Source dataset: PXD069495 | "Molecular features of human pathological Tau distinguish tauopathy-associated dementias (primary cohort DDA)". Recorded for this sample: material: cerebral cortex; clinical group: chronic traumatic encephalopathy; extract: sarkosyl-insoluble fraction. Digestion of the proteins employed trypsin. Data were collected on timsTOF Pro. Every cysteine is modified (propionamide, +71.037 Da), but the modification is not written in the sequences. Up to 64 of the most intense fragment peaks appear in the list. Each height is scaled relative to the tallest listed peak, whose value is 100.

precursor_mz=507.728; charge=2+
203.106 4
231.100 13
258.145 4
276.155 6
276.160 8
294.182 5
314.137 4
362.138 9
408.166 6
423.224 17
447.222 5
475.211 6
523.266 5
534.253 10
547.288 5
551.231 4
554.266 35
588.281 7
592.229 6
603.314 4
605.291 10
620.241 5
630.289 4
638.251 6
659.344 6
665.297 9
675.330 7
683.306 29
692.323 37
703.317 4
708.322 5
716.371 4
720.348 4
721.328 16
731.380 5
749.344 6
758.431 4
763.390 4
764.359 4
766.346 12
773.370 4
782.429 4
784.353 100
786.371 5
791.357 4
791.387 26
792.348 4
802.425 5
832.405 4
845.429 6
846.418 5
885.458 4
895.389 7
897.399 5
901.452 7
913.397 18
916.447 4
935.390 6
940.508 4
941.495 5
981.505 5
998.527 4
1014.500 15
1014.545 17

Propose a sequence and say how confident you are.
- TETEMFEK (high)

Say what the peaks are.
784.353 y6
554.266 y4
683.306 y5
913.397 y7
423.224 y3
231.100 b2
766.346 y6-H2O
362.138 internal TEM
665.297 y5-H2O
895.389 y7-H2O
276.155 y2
592.229 b5
258.145 y2-H2O
314.137 b3-H2O

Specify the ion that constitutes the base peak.
The peak at m/z 784.353 belongs to y6, i.e. the last 6 residues (TEMFEK), charge 1+.